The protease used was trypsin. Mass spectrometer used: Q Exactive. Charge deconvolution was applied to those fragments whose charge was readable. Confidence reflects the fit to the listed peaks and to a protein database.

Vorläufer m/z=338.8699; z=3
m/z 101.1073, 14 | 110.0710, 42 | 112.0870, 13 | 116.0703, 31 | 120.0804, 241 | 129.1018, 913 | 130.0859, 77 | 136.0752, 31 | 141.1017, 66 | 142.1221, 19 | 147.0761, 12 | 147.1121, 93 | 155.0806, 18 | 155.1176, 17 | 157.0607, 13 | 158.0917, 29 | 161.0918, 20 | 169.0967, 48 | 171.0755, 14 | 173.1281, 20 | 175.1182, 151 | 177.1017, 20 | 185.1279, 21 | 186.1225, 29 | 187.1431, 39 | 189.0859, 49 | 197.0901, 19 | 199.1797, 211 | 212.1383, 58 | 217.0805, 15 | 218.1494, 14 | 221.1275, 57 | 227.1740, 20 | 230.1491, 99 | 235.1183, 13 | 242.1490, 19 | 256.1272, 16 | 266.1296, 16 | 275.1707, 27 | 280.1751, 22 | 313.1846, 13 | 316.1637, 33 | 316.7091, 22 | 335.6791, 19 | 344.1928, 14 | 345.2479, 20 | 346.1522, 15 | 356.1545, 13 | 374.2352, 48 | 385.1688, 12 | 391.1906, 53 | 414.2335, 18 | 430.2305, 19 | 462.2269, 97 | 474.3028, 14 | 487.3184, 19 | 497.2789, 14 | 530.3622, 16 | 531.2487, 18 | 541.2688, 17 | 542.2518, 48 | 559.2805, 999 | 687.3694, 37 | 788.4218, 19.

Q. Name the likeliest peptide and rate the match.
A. LITKPASER - almost certain

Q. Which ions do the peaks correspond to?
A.
101.1073: imm K
112.0870: imm R-17
141.1017: internal PA-28
158.0917: y1-17
169.0967: internal PA
175.1182: y1
189.0859: internal SE-28
199.1797: a2
212.1383: internal TK-18
217.0805: internal SE
227.1740: b2
230.1491: internal TK
256.1272: internal PAS
335.6791: y6-17^2
344.1928: y6^2
385.1688: internal PASE
391.1906: y3
462.2269: y4
541.2688: y5-18
542.2518: y5-17
559.2805: y5
687.3694: y6
788.4218: y7

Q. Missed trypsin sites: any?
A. None were missed.